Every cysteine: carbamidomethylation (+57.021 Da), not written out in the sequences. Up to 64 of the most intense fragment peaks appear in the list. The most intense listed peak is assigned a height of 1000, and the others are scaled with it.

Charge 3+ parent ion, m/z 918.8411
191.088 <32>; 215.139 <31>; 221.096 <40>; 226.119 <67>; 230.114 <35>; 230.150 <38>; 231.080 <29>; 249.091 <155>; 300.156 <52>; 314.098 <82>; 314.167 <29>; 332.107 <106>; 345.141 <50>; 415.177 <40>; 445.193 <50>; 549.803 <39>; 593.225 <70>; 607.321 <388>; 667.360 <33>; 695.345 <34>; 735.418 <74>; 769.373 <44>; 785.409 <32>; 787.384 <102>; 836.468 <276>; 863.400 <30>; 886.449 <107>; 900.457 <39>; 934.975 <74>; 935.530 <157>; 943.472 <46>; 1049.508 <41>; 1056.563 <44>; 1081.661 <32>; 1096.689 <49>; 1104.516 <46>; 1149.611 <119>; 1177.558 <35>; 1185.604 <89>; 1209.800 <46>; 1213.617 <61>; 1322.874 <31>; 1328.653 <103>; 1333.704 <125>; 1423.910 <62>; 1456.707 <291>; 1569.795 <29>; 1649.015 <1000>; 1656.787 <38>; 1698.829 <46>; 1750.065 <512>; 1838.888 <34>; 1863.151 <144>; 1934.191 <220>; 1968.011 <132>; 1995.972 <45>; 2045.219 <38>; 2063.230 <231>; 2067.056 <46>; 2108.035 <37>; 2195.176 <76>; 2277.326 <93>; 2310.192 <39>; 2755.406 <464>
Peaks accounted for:
a_2	221.096
b_2-H2O	231.080
b_2	249.091
int. VEA	300.156
int. TQD	345.141
b_5	593.225
y_20++	1081.661
y_10	1096.689
y_13	1423.910
y_15	1649.015
y_16	1750.065
y_17	1863.151
y_18	1934.191
y_19-H2O	2045.219
y_19	2063.230
y_21	2277.326
Shortlist:
1. M(ox)TTQDVEAITPQTLINIRPVVASIK	0.90
Mods: oxidation on M1
Error: +0.6 ppm
Explained intensity: 41%
Backbone bonds with an ion: 10 of 24
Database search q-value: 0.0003
Protein: DNA-directed RNA polymerase subunit beta (rpoB, A0ABY3Z409)
Residues: 390-414
Organism: Streptomyces rimosus

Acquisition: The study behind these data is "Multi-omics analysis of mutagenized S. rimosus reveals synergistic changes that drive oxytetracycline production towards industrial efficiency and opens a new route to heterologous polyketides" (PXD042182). The sample was sourced from Streptomyces rimosus subsp. rimosus. Experimental condition: material: cells. Protein digestion was performed with trypsin. For these measurements the instrument was Q Exactive HF. These are deconvoluted peaks, so an ion of higher charge, the precursor included, can appear at its 1+ m/z.